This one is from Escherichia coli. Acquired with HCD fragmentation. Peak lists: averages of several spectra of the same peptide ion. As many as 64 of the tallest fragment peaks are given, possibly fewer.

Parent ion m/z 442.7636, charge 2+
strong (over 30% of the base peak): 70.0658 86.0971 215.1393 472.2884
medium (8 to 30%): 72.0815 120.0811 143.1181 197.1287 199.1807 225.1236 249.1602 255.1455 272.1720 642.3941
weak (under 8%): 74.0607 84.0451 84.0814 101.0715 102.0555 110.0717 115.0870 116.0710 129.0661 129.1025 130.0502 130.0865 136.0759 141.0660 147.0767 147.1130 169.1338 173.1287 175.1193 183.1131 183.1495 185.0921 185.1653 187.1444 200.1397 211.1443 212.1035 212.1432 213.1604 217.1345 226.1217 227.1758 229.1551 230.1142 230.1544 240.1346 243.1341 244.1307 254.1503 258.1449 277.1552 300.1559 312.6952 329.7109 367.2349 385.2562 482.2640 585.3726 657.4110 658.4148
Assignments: 175.1193 y1 +R, 272.1720 y2 +P, 385.2562 y3 +L, 472.2884 y4 +S, 585.3726 y5 +L, 642.3941 y6 +G, 243.1341 b2 +EL, 300.1559 b3 +G, 255.1455 y2-NH3, 312.6952 y6-H2O++, 225.1236 b2-H2O, 482.2640 b5-H2O, 102.0555 a1, 215.1393 a2, 183.1495 internal-LP-CO, 211.1443 internal-LP, 240.1346 internal-GLS-H2O, 258.1449 internal-GLS, 70.0658 imm(P), 84.0451 imm(E-H2O), 86.0971 imm(L/I)
Candidates, best first:
  ELGLSLPR: 0.99
Mods: none
Monoisotopic mass: 883.5127 Da
Matched intensity: 63%
Order not shown by the fragments: E1-L2